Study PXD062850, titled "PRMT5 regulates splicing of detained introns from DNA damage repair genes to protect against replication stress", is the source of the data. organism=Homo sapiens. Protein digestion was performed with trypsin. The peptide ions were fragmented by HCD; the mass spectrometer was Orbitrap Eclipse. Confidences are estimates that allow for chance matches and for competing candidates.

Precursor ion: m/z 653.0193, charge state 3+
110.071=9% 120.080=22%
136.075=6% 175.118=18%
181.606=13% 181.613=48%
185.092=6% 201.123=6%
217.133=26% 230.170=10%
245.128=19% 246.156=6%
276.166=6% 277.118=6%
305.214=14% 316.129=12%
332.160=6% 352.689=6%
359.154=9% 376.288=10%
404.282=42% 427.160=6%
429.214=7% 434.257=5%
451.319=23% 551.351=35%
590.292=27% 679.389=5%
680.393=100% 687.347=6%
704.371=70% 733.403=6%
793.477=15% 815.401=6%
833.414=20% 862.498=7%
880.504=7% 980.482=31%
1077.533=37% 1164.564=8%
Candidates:
- [TMTpro]-VFEISPFEPW[Dioxidation]ITR [85%]
Chemical formula: C87[13C]7H138N18[15N]2O25
Monoisotopic mass: 1956.0318 Da
Intensity explained: 80%
Backbone bonds with an ion: 10 of 12
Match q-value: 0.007
From protein: NADH dehydrogenase [ubiquinone] 1 alpha subcomplex subunit 9, mitochondrial (NDUFA9, Q16795)
Residues: 304-316
Neutral mass: 1956.036 Da
Fragment annotation:
110.071=9%(n/a) 120.080=22%(immonium F)
136.075=6%(n/a) 175.118=18%(y1)
181.606=13%(n/a) 181.613=48%(n/a)
185.092=6%(internal SP) 201.123=6%(internal IS)
217.133=26%(internal PF-CO) 230.170=10%(n/a)
245.128=19%(internal PF) 246.156=6%(n/a)
276.166=6%(y2) 277.118=6%(internal FE)
305.214=14%(intact tag) 316.129=12%(internal PW[Dioxidation])
332.160=6%(internal W[Dioxidation]I) 352.689=6%(y5(2+))
359.154=9%(n/a) 376.288=10%(a1)
404.282=42%(b1) 427.160=6%(n/a)
429.214=7%(internal PW[Dioxidation]I) 434.257=5%(n/a)
451.319=23%(n/a) 551.351=35%(b2)
590.292=27%(y4-NH3) 679.389=5%(n/a)
680.393=100%(b3) 687.347=6%(y5-NH3)
704.371=70%(y5) 733.403=6%(n/a)
793.477=15%(b4) 815.401=6%(y6-H2O)
833.414=20%(y6) 862.498=7%(b5-H2O)
880.504=7%(b5) 980.482=31%(y7)
1077.533=37%(y8) 1164.564=8%(y9)